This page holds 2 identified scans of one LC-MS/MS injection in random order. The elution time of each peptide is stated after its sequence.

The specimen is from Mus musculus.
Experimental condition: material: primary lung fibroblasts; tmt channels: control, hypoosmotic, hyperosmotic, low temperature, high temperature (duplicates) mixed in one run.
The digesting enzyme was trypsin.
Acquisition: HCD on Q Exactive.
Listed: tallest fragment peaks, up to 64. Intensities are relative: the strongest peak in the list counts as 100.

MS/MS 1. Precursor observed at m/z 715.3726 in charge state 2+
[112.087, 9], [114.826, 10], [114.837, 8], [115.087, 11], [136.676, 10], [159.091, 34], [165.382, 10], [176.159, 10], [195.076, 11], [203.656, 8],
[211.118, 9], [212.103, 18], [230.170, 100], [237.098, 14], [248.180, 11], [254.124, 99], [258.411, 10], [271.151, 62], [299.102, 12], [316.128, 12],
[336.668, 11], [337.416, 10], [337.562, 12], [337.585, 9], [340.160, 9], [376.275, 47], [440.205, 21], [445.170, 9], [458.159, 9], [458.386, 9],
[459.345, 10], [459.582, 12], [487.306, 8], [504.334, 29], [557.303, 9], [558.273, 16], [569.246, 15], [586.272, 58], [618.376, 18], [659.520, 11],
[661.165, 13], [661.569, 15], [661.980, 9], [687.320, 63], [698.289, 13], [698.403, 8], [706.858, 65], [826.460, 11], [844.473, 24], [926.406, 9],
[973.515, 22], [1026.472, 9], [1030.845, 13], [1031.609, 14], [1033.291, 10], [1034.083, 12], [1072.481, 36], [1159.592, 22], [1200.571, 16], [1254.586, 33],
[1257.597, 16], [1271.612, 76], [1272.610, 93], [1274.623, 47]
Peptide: NRWEEPNQK(tmt)
ID confidence: 0.99
Competing matches: n/a
Assigned peaks:
mz,ion
376.275,y1
504.334,y2
618.376,y3
844.473,y5
973.515,y6
1159.592,y7
271.151,b2
586.272,b4
926.406,b7
487.306,y2-NH3
698.403,y4-NH3
826.460,y5-H2O
254.124,b2-NH3
440.205,b3-NH3
569.246,b4-NH3
698.289,b5-NH3
706.858,prec-NH3(2+)
340.160,int. PNQ
445.170,int. WEE
112.087,Imm-R-NH3
159.091,Imm-W
230.170,cleaved tag
RT: 42.4 min

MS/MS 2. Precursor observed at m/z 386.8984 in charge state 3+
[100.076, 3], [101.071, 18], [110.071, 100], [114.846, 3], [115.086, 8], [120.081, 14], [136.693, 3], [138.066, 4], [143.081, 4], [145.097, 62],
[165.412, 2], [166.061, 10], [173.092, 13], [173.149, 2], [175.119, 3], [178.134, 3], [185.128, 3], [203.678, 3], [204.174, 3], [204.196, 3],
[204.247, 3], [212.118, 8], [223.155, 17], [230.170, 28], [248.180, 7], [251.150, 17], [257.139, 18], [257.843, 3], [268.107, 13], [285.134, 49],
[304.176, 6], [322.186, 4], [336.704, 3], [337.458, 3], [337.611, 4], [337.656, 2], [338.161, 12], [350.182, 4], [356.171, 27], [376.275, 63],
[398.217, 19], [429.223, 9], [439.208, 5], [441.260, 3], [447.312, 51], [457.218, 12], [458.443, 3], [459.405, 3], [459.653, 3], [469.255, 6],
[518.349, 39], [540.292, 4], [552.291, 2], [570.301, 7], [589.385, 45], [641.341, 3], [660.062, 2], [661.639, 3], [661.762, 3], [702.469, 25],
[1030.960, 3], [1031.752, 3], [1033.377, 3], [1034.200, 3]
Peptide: TAFHLAAAK(tmt)
ID confidence: 0.99
Competing matches: n/a
Assigned peaks:
mz,ion
376.275,y1
447.312,y2
518.349,y3
589.385,y4
702.469,y5
173.092,b2
457.218,b4
570.301,b5
641.341,b6
439.208,b4-H2O
552.291,b5-H2O
145.097,a2
429.223,a4
115.086,int. AA-CO
143.081,int. AA
185.128,int. LA
223.155,int. HL-CO
251.150,int. HL
257.139,int. FH-CO
285.134,int. FH
322.186,int. HLA
356.171,int. AFH
398.217,int. FHL
469.255,int. AFHL
110.071,Imm-H
120.081,Imm-F
230.170,cleaved tag
RT: 64.8 min